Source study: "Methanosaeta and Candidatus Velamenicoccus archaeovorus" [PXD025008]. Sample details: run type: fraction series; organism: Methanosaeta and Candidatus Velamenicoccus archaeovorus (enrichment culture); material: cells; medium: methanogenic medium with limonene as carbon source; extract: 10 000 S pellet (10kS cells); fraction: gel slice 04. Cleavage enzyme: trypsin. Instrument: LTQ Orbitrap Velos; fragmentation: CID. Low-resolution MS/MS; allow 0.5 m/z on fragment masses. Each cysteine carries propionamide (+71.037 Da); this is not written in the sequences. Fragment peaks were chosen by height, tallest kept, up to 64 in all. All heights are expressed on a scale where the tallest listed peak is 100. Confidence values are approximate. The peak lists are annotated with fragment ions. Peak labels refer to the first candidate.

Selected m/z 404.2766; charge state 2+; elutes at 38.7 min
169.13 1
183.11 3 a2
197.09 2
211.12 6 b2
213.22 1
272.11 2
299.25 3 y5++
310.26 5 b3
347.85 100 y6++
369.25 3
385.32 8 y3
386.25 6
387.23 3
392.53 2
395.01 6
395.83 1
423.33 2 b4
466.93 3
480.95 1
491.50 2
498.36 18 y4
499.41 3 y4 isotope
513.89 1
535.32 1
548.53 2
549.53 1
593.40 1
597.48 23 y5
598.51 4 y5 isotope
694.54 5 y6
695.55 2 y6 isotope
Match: IPVIIPR - confident
PTMs: none
Molecular formula: C39H70N10O8
Monoisotopic mass: 806.5378 Da
Precursor mass error: +1.0 ppm
Explained intensity: 82%
Backbone bonds with an ion: 4 of 6
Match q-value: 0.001
Order not shown by the fragments: I5-R7